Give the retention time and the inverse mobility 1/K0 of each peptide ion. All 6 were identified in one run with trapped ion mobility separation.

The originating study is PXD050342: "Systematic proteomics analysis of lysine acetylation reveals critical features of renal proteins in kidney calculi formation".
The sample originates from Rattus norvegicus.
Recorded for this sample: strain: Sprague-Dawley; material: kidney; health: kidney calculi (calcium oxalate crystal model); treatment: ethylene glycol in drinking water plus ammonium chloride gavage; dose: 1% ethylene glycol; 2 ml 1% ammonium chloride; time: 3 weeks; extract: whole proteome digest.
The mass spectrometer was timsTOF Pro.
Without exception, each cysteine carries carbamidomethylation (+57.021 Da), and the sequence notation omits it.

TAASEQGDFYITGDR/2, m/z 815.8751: 35.2 min, 1/K0 1.049
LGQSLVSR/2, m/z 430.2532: 17.8 min, 1/K0 0.805
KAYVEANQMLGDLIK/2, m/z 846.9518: 60.7 min, 1/K0 1.128
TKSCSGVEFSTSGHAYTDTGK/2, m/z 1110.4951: 17.1 min, 1/K0 1.242
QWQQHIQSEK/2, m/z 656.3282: 10.0 min, 1/K0 0.959
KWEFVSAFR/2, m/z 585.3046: 53.3 min, 1/K0 0.912